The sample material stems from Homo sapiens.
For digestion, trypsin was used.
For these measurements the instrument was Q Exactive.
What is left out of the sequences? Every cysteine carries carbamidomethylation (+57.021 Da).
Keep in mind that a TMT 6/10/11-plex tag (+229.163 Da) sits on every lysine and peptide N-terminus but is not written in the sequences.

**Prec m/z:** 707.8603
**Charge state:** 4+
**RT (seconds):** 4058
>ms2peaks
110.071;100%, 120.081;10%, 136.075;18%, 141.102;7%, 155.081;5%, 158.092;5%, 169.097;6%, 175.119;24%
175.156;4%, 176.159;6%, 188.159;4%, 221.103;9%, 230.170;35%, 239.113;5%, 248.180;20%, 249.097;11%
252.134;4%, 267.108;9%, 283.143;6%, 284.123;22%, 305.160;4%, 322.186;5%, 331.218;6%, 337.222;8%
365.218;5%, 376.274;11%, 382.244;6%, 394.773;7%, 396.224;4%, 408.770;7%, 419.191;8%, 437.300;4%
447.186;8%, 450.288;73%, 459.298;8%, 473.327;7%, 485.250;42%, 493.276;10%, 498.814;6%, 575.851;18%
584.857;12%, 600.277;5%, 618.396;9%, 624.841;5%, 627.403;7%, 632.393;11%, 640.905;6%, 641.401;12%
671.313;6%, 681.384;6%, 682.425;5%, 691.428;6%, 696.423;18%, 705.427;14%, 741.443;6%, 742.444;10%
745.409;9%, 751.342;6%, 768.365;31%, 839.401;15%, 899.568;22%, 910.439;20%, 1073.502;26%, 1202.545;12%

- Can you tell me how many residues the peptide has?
  20 amino acid residues.

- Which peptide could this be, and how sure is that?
  1. TQKT(+79.97)PPGLQHEYAAPADYFR (confidence 99%)

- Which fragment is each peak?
  110.071 H immonium, 120.081 F immonium, 136.075 Y immonium, 141.102 AP-CO internal, 155.081 PG internal, 158.092 y1-NH3, 169.097 AP internal, 175.119 y1, 230.170 tag ion, 239.113 HE-CO internal, 249.097 HE-H2O internal, 252.134 PPG internal, 267.108 HE internal, 284.123 PAD internal, 305.160 y2-NH3, 322.186 y2, 331.218 b1, 365.218 PPGL internal, 396.224 PGLQ internal, 408.770 b3^2, 447.186 PADY internal, 450.288 b4-H3PO4^2, 485.250 y3, 493.276 PPGLQ internal, 498.814 b5-H3PO4^2, 575.851 b7-H3PO4^2, 600.277 y4, 624.841 b7^2, 632.393 b8-H3PO4^2, 671.313 y5, 681.384 b8^2, 696.423 b9-H3PO4^2, 745.409 b9^2, 751.342 y6-NH3, 768.365 y6, 839.401 y7, 899.568 b4-H3PO4, 910.439 y8, 1073.502 y9, 1202.545 y10